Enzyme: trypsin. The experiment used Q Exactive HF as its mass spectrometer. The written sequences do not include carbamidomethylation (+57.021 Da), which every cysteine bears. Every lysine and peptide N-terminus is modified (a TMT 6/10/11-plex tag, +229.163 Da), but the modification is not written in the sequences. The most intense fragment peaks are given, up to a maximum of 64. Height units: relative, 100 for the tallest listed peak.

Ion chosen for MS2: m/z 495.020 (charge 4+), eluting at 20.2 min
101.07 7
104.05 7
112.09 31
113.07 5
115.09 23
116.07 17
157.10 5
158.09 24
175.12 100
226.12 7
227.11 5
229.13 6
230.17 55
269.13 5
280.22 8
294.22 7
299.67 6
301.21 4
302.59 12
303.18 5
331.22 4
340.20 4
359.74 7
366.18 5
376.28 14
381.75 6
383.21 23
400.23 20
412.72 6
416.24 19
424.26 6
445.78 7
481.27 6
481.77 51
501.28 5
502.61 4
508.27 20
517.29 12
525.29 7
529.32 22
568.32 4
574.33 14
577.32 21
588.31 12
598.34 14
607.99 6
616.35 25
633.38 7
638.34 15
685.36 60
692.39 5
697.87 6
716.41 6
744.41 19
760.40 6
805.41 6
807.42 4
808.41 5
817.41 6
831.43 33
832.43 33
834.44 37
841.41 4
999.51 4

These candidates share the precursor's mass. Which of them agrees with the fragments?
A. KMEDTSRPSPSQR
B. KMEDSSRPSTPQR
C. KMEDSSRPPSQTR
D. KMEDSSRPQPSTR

B - KMEDSSRPSTPQR. Count the b and y ions that match: 7 for A, 12 for B, 9 for C and 9 for D.

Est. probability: 0.99
Marked peaks:
- Q immonium, 101.07
- M immonium, 104.05
- R-NH3 immonium, 112.09
- y1-NH3, 158.09
- y1, 175.12
- whole tag, 230.17
- b1^2, 294.22
- y2, 303.18
- b2^2, 359.74
- y3-NH3, 383.21
- y3, 400.23
- y7-NH3^2, 412.72
- b3^2, 424.26
- b4^2, 481.77
- y4, 501.28
- y9^2, 508.27
- b5^2, 525.29
- y5, 588.31
- b7-NH3^2, 638.34
- y6, 685.36